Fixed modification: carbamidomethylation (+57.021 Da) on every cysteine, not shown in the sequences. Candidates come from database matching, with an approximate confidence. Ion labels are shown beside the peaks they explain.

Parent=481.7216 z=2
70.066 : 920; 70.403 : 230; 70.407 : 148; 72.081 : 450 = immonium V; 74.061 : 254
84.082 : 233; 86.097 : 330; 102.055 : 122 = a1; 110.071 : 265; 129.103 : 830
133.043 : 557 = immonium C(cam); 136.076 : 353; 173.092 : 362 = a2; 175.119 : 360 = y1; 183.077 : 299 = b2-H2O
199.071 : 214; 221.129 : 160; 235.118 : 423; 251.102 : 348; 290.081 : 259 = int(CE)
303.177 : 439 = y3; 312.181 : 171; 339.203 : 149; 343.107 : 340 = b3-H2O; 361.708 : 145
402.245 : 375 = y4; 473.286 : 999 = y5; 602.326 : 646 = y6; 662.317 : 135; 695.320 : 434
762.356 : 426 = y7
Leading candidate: EACEAVGAR [0.99]
Chemical formula: C37H63N13O15S
Error: -0.1 ppm
Explained intensity: 50%
Bond coverage: 6 of 8
Order taken from the database: E1-A2, G7-A8

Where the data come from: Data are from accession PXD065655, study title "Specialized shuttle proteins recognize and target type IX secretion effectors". Species sampled: Flavobacterium johnsoniae. Sample details: strain: CJ1827 (streptomycin-resistant derivative of ATCC 17061); material: cell lysate; medium: Casitone Yeast Extract (CYE); extract: anti-GFP co-immunoprecipitation after DSSO cross-linking. Proteins were subjected to digestion with trypsin. The instrument was Q Exactive Plus. Charge deconvolution was applied to those fragments whose charge was readable.